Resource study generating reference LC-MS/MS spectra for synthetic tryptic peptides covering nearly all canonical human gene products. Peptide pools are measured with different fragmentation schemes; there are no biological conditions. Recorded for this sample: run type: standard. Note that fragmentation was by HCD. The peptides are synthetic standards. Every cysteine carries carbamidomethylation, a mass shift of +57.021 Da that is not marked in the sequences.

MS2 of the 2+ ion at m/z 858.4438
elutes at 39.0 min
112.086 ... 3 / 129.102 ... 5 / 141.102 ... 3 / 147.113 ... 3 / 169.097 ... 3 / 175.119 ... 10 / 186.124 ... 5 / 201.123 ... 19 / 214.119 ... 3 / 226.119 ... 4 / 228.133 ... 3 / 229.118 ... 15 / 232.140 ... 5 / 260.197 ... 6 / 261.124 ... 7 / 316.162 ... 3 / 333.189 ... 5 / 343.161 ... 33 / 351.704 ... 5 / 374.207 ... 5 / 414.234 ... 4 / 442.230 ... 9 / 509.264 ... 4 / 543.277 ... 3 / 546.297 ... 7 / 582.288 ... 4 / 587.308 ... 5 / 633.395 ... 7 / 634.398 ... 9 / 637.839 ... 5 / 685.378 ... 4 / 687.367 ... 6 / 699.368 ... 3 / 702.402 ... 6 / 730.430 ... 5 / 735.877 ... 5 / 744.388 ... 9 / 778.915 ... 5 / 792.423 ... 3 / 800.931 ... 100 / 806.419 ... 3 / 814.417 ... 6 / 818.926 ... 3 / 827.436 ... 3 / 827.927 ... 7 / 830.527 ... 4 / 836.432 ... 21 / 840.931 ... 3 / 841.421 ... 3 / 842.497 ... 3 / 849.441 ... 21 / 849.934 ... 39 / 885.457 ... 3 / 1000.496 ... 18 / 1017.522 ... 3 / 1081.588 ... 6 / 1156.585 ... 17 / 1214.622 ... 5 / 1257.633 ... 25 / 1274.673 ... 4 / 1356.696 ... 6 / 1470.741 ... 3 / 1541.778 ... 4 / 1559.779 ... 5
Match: DINVTGVWERNVTGR
P(correct): 99%
Modified residues: none; Calculated monoisotopic mass: 1714.8751 Da; Explained intensity: 76%; Measured neutral mass: 1714.873 Da
Fragment ions: {"112.09": "immonium R-NH3", "175.12": "y1", "186.12": "NV-CO internal", "201.12": "a2", "214.12": "NV internal", "228.13": "IN internal", "229.12": "b2", "232.14": "y2", "316.16": "y3-NH3", "333.19": "y3", "343.16": "b3", "414.23": "a4", "442.23": "b4", "509.26": "y8^2", "543.28": "b5", "546.30": "y5", "582.29": "b6-H2O", "587.31": "y10^2", "637.84": "y11^2", "685.38": "y6-NH3", "687.37": "y12^2", "699.37": "b7", "702.40": "y6", "735.88": "y13-NH3^2", "744.39": "y13^2", "792.42": "y14-NH3^2", "800.93": "y14^2", "814.42": "y7-NH3", "849.44": "parent-H2O^2", "849.93": "parent-NH3^2", "885.46": "b8", "1000.50": "y8-NH3", "1017.52": "y8", "1156.59": "y10-NH3", "1257.63": "y11-NH3", "1274.67": "y11", "1356.70": "y12-NH3", "1470.74": "y13-NH3", "1541.78": "b14"}